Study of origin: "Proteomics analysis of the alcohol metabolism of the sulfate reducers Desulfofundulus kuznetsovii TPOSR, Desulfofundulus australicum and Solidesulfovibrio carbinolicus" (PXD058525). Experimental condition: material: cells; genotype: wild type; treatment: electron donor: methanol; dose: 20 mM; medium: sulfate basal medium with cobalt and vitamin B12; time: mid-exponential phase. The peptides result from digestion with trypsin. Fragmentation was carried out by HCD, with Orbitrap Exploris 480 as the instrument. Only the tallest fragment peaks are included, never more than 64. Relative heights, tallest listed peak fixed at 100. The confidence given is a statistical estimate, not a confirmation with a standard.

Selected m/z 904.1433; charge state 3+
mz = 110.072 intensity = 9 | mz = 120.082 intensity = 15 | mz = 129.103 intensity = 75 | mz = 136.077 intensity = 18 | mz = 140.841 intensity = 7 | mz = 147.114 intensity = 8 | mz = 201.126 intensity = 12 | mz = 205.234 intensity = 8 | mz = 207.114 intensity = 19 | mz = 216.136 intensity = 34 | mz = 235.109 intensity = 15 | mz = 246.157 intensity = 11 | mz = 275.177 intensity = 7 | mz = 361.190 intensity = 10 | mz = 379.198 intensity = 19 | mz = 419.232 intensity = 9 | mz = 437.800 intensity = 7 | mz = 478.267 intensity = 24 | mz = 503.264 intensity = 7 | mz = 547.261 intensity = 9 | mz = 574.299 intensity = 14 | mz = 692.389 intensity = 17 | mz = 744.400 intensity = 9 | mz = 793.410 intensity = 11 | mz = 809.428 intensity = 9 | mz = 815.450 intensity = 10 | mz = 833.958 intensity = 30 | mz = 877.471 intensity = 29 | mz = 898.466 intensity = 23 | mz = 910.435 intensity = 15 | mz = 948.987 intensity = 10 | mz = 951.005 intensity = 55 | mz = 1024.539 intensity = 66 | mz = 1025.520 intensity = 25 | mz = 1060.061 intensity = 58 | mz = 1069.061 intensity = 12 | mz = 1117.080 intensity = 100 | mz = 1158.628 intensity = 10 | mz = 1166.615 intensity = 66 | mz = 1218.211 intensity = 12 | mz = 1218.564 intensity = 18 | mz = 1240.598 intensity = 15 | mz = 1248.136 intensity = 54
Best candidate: SKYVNAFFSPADREAIVAAVAGAEAR, probability 0.99
Modified residues: none | Calculated monoisotopic mass: 2709.3875 Da | Mass error: +7.6 ppm | Share of listed intensity explained: 72% | Cleavages seen: 14 of 25 | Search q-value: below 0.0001 | Measured neutral mass: 2709.408 Da | Order taken from the database: S1-K2, P10-D12, R13-V17, A19-V20, G22-E24, A25-R26
Assigned peaks:
- 246.157: y2
- 503.264: y5
- 574.299: y6
- 744.400: y8
- 815.450: y9
- 692.389: y14²⁺
- 833.958: y17²⁺
- 877.471: y18²⁺
- 951.005: y19²⁺
- 1024.539: y20²⁺
- 1060.061: y21²⁺
- 1117.080: y22²⁺
- 1166.615: y23²⁺
- 1248.136: y24²⁺
- 216.136: b2
- 379.198: b3
- 478.267: b4
- 1069.061: b20²⁺
- 361.190: b3-H2O
- 898.466: precursor-NH3³⁺
- 207.114: internal FS-CO
- 235.109: internal FS
- 120.082: F immonium
- 136.077: Y immonium